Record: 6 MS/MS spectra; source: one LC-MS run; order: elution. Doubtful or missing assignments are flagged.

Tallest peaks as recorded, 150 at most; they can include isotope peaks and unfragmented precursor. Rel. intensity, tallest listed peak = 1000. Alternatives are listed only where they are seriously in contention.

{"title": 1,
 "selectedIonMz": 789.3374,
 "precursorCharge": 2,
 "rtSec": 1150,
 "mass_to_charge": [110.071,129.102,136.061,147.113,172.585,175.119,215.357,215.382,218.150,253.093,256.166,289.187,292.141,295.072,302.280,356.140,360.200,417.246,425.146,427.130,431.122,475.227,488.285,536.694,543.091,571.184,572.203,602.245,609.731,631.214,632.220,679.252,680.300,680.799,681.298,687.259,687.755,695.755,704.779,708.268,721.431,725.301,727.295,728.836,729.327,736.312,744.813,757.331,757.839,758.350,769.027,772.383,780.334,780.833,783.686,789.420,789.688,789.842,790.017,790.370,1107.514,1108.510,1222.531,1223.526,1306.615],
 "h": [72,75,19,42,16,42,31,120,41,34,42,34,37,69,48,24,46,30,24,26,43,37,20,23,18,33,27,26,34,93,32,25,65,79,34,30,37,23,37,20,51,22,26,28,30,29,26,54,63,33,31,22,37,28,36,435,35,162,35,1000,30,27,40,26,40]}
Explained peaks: none made
Plausible peptides: unassigned

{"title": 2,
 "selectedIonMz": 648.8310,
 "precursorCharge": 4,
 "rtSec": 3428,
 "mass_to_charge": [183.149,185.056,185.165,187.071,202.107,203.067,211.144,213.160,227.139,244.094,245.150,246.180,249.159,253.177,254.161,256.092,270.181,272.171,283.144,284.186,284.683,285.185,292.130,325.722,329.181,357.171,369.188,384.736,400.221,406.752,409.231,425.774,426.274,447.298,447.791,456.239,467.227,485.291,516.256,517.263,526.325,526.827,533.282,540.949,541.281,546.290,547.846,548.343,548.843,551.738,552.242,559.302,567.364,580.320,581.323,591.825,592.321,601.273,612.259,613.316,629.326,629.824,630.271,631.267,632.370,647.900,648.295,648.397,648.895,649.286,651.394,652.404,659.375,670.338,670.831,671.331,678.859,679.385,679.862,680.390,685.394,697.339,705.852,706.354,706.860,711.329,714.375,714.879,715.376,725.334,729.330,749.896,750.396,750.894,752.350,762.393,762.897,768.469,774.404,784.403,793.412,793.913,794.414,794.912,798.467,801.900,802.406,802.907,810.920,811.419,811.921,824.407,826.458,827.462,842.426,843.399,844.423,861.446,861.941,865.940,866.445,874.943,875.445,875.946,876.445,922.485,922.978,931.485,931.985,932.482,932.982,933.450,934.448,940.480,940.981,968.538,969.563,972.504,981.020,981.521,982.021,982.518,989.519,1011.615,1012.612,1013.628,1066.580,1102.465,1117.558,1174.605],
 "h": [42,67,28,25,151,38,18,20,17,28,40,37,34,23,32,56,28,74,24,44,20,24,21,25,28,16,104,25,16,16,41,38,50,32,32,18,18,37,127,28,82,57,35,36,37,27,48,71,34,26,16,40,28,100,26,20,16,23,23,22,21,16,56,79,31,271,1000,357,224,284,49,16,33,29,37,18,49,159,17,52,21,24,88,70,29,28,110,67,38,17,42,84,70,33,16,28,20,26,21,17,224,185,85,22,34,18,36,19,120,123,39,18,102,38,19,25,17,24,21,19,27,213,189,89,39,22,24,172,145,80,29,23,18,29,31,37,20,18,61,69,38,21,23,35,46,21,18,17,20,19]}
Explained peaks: y(2) +VK 246.180; y(5) +KEE 632.370; y(8) +PQD 972.504; y(10)(2+) +ER 629.326; y(11)(2+) +V 678.859; y(12)(2+) +A 714.375; y(13)(2+) +A 749.896; y(14)(2+) +S 793.412; y(15)(2+) +Y 874.943; y(16)(2+) +L 931.485; y(17)(2+) +V 981.020; b(2) +DS 203.067; b(7) 630.271; b(9) +VL 842.426; y(11)-17(2+) 670.338; y(14)-18(2+) 784.403; y(15)-18(2+) 865.940; y(16)-18(2+) 922.485; b(2)-18 185.056; b(3)-18 256.092; b(7)-18 612.259; b(8)-18 711.329; b(9)-18 824.407; internal GEG 244.094; internal GLV 270.181; internal SAAV 329.181; y(10)(2+) iso1 629.824; y(12)(2+) iso1 714.879; y(12)(2+) iso2 715.376; y(13)(2+) iso1 750.396; y(13)(2+) iso2 750.894; y(14)(2+) iso1 793.913; y(14)(2+) iso2 794.414; y(14)(2+) iso3 794.912; y(15)-18(2+) iso1 866.445; y(15)(2+) iso1 875.445; y(15)(2+) iso2 875.946; y(15)(2+) iso3 876.445; y(16)-18(2+) iso1 922.978; y(16)(2+) iso1 931.985; y(16)(2+) iso2 932.482; y(16)(2+) iso3 932.982; y(17)(2+) iso1 981.521; y(17)(2+) iso2 982.021; y(17)(2+) iso3 982.518
Plausible peptides: {"DSAGEGLVLYSAAVERPQDKEEVK picked at isotope +2": "99%"}

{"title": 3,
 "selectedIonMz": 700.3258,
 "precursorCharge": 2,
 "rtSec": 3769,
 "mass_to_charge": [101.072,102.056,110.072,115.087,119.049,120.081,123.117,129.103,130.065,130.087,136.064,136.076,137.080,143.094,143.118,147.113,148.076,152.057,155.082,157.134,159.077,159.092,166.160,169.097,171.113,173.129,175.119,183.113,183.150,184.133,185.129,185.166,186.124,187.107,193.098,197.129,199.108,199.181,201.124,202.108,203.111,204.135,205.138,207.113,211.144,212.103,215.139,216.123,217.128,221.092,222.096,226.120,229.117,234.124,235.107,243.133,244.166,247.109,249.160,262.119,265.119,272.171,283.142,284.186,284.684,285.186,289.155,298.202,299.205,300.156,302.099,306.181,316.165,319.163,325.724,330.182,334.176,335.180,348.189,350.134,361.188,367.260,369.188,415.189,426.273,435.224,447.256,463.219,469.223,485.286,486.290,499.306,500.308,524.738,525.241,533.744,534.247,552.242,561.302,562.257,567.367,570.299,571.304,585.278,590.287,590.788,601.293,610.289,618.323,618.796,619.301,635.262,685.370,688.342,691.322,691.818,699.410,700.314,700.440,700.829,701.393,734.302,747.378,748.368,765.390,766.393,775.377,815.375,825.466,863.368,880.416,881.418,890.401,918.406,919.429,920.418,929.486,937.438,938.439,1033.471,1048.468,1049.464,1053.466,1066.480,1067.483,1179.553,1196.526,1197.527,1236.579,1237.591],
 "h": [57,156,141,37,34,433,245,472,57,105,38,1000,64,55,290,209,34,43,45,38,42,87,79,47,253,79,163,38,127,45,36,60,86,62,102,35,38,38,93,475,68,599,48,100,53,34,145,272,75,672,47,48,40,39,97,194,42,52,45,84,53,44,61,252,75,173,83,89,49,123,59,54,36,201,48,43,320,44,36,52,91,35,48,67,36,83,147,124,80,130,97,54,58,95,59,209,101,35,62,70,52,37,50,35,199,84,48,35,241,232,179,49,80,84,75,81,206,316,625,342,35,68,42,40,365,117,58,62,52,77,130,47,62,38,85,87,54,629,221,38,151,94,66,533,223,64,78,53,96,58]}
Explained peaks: y(1) +K 147.113; y(2) +G 204.135; y(3) +D 319.163; y(4) +K 447.256; y(5) +N 561.302; y(6) +G 618.323; y(7) +F 765.390; y(8) +D 880.416; y(9) +G 937.438; y(9)(2+) 469.223; y(10) +E 1066.480; y(10)(2+) 533.744; y(11)(2+) +I 590.287; y(12) +G 1236.579; y(12)(2+) 618.796; b(2) +YG 221.092; b(3) +I 334.176; b(4) +E 463.219; b(6) +GD 635.262; b(11) 1196.526; y(1)-18 129.103; y(1)-17 130.087; y(2)-18 186.124; y(2)-17 187.107; y(6)-17 601.293; y(7)-18 747.378; y(7)-17 748.368; y(9)-18 919.429; y(9)-17 920.418; y(10)-18 1048.468; y(10)-18(2+) 524.738; y(12)-17(2+) 610.289; b(3)-18 316.165; a(2) 193.098; a(3) 306.181; a(4) 435.224; precursor-18(2+) 691.322; precursor-17(2+) 691.818; internal GI-28 143.118; internal GI 171.113; internal IE-28 215.139; internal IE 243.133; internal GIE 300.156; internal EGD 302.099; imm E 102.056; imm F 120.081; imm Y 136.076; imm Y iso1 137.080; y(2) iso1 205.138; b(2) iso1 222.096; b(3) iso1 335.180; y(10)-18(2+) iso1 525.241; y(10)(2+) iso1 534.247; y(11)(2+) iso1 590.788; y(12)(2+) iso1 619.301; y(7) iso1 766.393; y(8) iso1 881.418; y(9) iso1 938.439; y(10)-18 iso1 1049.464; y(10) iso1 1067.483; b(11) iso1 1197.527; y(12) iso1 1237.591
Plausible peptides: {"YGIEGDFGNKDGK": "99%"}

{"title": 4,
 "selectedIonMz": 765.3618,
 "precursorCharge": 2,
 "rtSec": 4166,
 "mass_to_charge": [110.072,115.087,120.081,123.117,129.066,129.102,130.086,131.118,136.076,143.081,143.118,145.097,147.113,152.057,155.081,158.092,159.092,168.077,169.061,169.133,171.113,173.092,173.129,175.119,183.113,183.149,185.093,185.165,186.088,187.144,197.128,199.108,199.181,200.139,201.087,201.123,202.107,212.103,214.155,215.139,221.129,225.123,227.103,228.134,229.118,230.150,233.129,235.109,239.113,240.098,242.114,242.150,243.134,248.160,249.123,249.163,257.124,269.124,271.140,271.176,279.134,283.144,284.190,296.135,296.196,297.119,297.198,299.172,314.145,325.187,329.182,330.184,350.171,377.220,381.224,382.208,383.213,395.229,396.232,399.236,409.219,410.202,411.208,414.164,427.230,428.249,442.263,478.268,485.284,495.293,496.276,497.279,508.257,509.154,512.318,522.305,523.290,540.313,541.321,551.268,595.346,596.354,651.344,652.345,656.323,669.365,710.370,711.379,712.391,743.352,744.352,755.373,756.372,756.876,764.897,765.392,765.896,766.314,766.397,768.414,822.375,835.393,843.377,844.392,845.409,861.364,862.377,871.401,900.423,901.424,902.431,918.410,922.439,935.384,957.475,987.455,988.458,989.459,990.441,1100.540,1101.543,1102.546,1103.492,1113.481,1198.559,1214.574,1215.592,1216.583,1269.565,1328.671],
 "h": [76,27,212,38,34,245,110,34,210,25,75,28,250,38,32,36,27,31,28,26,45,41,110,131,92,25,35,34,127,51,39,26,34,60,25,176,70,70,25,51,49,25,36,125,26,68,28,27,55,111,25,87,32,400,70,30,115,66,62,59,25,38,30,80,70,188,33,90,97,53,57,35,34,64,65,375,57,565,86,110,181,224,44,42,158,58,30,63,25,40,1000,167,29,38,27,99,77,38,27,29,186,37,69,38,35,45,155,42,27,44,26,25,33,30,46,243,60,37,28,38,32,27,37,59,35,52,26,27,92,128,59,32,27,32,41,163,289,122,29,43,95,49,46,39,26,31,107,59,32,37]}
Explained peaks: y(1) +K 147.113; y(2) +T 248.160; y(3) +F 395.229; y(4) +T 496.276; y(5) +V 595.346; y(6) +D 710.370; y(7) +C[+47.9847] 861.364; y(9) +IE 1103.492; b(2) +QG 186.088; b(3) +A 257.124; b(4) +G 314.145; b(5) +I 427.230; b(6) +I 540.313; b(9) +EC[+47.9847]D 935.384; y(1)-18 129.102; y(1)-17 130.086; y(2)-18 230.150; y(3)-18 377.220; y(4)-18 478.268; y(10)-18 1198.559; b(2)-18 168.077; b(2)-17 169.061; b(3)-18 239.113; b(3)-17 240.098; b(4)-18 296.135; b(4)-17 297.119; b(5)-18 409.219; b(5)-17 410.202; b(6)-18 522.305; b(6)-17 523.290; b(7)-18 651.344; a(2) 158.092; a(5) 399.236; a(6) 512.318; internal GA 129.066; internal GI-28 143.118; internal GI 171.113; internal VT-28 173.129; internal VT-18 183.113; internal VT 201.123; internal IE-28 215.139; internal TF-28 221.129; internal IE-18 225.123; internal AGI 242.150; internal IE 243.134; internal TF 249.123; internal GAGI 299.172; internal TFT 350.171; internal IEC[+47.9847]D 509.154; imm F 120.081; y(2) iso1 249.163; y(3) iso1 396.232; b(5)-17 iso1 411.208; y(4) iso1 497.279; b(6) iso1 541.321; y(5) iso1 596.354; b(7)-18 iso1 652.345; y(6) iso1 711.379
Plausible peptides: {"QGAGIIEC[+47.9847]DVTFTK": "90%"}

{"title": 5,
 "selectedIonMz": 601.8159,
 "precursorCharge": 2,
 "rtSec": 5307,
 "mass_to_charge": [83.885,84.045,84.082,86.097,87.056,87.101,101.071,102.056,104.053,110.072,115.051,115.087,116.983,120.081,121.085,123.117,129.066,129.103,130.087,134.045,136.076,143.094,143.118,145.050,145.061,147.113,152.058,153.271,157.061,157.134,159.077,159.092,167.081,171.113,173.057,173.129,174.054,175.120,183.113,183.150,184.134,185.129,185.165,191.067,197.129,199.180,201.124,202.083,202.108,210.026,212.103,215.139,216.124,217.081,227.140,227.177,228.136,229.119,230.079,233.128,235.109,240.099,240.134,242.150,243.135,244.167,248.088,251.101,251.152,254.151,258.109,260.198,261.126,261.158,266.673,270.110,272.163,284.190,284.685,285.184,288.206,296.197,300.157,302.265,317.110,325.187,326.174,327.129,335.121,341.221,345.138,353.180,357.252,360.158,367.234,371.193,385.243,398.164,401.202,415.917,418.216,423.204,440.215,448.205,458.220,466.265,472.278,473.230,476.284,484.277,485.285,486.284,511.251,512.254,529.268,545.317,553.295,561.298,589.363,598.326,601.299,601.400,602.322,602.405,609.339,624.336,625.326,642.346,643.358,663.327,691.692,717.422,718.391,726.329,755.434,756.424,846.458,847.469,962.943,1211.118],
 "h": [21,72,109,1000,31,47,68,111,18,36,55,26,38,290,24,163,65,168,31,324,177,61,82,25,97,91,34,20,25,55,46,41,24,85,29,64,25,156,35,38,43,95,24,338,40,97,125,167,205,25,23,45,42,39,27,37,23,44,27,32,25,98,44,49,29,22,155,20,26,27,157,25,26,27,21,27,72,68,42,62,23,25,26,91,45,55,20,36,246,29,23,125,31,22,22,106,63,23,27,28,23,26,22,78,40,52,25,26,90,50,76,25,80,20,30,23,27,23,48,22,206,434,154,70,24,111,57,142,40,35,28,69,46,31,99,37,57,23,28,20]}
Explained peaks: y(1) +N[+0.9840] 134.045; y(2) +G 191.067; y(3) +G 248.088; y(4) +S 335.121; y(5) +I 448.205; b(2) +EQ 258.109; b(3) +I 371.193; b(4) +L 484.277; b(6) +SA 642.346; b(7) +I 755.434; y(2)-18 173.057; y(3)-18 230.079; y(4)-18 317.110; b(2)-18 240.099; b(3)-18 353.180; b(4)-18 466.265; b(5)-18 553.295; b(6)-18 624.336; b(6)-17 625.326; a(1) 102.056; internal GG-28 87.056; internal GG 115.051; internal SG 145.061; internal AI-28 157.134; internal SA 159.077; internal LS-28 173.129; internal LS-18 183.113; internal AI 185.129; internal IL-28 199.180; internal LS 201.124; internal SGG 202.083; internal IL 227.177; internal QI 242.150; internal LSA-18 254.151; internal LSA 272.163; internal ILSA 385.243; imm E-18 84.045; imm L/I 86.097; imm Q 101.071; imm L/I iso1 87.101
Plausible peptides: {"EQILSAIISGGN[+0.9840]": "99%"}

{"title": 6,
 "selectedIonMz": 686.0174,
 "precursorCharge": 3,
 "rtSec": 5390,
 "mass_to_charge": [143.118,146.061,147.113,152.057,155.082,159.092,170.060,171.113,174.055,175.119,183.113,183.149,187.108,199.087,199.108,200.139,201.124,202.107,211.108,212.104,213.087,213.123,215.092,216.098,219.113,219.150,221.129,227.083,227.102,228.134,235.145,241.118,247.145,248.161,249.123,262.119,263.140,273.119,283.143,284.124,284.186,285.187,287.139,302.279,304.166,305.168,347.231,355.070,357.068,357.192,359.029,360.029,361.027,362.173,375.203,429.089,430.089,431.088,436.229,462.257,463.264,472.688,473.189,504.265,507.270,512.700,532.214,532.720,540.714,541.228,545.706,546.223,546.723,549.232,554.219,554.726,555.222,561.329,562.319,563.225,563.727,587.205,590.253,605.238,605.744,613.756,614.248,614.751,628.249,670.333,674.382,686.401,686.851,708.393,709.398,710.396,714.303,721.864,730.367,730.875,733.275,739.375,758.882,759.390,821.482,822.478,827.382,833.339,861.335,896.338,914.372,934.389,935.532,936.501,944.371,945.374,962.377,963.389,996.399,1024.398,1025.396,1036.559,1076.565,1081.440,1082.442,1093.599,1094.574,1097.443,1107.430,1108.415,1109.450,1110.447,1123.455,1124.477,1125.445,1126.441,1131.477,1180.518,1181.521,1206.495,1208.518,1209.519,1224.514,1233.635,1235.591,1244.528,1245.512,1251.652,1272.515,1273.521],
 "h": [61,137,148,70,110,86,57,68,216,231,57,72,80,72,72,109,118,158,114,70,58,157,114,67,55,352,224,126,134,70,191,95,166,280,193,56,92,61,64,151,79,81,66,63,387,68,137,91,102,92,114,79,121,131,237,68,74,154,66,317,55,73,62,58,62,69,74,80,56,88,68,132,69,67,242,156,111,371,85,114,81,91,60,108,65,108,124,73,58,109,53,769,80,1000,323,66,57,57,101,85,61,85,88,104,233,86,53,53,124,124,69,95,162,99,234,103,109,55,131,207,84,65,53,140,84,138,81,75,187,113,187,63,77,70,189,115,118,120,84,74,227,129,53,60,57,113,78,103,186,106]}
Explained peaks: y(1) +K 147.113; y(2) +T 248.161; y(3) +V 347.231; y(4) +D 462.257; y(5) +V 561.329; y(6) +F 708.393; y(7) +I 821.482; y(8) +N 935.532; y(9) +T 1036.559; y(10) +G 1093.599; y(12) +GT 1251.652; y(14)(2+) +PE 739.375; b(2) +IW[+3.9949] 304.166; b(3) +A 375.203; b(12) 1235.591; y(10)-17 1076.565; y(12)-18 1233.635; y(14)-18(2+) 730.367; y(15)-18(2+) 758.882; y(15)-17(2+) 759.390; b(3)-18 357.192; b(4)-18 504.265; internal GTG 216.098; internal GTN 273.119; internal GPE 284.124; internal FVD 362.173; imm W 159.092; b(2) iso1 305.168; y(4) iso1 463.264; y(6) iso1 709.398; y(6) iso2 710.396; y(14)-18(2+) iso1 730.875
Plausible peptides: {"IW[+3.9949]AFGPEGTGTNIFVDVTK": "90%"}

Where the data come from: Biological source: Ectocarpus siliculosus. Sample details: strain: Ec32; material: histones from isolated nuclei; extract: acid-extracted histones, SDS-PAGE gel band, protease digest. Digestion was done with trypsin. Spectra from Q Exactive HF-X, fragmentation method HCD.